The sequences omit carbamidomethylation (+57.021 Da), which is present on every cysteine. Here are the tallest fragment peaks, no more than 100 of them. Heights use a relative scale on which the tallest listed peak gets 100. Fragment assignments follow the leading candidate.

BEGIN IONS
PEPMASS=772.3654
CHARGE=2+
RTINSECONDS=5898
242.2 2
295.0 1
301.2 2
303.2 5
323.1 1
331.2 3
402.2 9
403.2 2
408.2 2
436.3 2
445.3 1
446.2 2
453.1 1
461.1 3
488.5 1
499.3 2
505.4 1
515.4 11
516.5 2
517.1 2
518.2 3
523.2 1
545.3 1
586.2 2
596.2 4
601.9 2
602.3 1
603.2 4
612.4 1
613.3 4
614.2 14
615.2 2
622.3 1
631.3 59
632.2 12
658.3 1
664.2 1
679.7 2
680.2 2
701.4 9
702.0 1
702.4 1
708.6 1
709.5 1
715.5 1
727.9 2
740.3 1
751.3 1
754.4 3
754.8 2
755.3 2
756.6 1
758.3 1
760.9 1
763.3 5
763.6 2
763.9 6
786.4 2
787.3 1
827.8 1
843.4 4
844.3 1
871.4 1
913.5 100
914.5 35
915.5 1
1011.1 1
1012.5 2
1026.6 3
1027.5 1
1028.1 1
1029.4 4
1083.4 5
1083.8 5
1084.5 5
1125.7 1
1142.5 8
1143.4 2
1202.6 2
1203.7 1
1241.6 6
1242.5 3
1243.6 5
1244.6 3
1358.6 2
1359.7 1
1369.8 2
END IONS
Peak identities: y_2 +QR at 303.2 | y_3 +V at 402.2 | y_4 +L at 515.4 | y_5 +W at 701.4 | y_7 +PD at 913.5 | y_8 +L at 1026.6 | y_10 +CG at 1243.6 | y_11 +D at 1358.6 | b_4 at 461.1 | b_5 +G at 518.2 | b_6 +L at 631.3 | b_8 +PD at 843.4 | b_9 +W at 1029.4 | b_10 +L at 1142.5 | b_11 +V at 1241.6 | b_12 +Q at 1369.8 | b_6-NH3 at 614.2 | a_6 at 603.2 | p-H2O²⁺ at 763.6 | y_3+i at 403.2 | y_4+i at 516.5 | b_6-NH3+i at 615.2 | b_6+i at 632.2 | b_8+i at 844.3 | y_7+i at 914.5 | y_8+i at 1027.5 | b_10+i at 1143.4 | b_11+i at 1242.5 | y_10+i at 1244.6 | y_11+i at 1359.7
Possible identities: {"NADCGLPDWLVQR": 0.99}
PTMs: only the fixed ones | Chemical formula: C66H102N20O21S | Monoisotopic mass: 1542.7249 Da | Mass error: -5.6 ppm | Intensity explained: 75% | Backbone bonds with an ion: 10 of 12 | From protein: BRK domain-containing protein (AB1Y20_013409, A0AB34IFQ7) | Observed mass: 1542.716 Da | Stretches of unproven order: N1-A2, P7-D8

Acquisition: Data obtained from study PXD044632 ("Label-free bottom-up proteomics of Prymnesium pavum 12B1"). The sample was obtained from Prymnesium parvum. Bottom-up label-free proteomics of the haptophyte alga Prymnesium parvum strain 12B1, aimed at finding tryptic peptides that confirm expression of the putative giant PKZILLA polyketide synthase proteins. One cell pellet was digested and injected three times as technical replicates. Sample conditions: strain: 12B1; material: lyophilized cell pellet; extract: tryptic peptides (urea/SDS lysate). The protein sample was treated with trypsin for digestion. The instrument was Orbitrap Fusion, and the fragmentation method was CID. Low-resolution MS/MS; allow 0.5 m/z on fragment masses.